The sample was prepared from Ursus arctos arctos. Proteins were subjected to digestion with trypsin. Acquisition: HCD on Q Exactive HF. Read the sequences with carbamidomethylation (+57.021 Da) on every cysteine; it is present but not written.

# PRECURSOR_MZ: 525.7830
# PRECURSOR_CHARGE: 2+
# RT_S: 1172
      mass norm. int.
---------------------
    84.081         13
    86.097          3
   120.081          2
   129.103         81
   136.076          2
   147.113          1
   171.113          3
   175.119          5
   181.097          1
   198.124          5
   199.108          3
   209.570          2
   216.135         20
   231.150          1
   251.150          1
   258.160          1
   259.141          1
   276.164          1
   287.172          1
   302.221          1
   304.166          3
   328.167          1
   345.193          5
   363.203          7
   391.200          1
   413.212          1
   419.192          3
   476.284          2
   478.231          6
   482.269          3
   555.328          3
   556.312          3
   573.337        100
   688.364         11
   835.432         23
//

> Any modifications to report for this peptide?
No, nothing to report.

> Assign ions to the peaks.
175.119 is y1 | 276.164 is y2 | 476.284 is y4 | 573.337 is y5 | 287.172 is y5^2+ | 688.364 is y6 | 835.432 is y7 | 482.269 is y8^2+ | 216.135 is b2 | 363.203 is b3 | 478.231 is b4 | 259.141 is y2-17 | 555.328 is y5-18 | 556.312 is y5-17 | 198.124 is b2-18 | 199.108 is b2-17 | 345.193 is b3-18 | 391.200 is internal KFD | 84.081 is immonium K-17 | 86.097 is immonium L/I | 120.081 is immonium F

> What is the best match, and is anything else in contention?
SKFDPSLTR
Posterior probability: 99%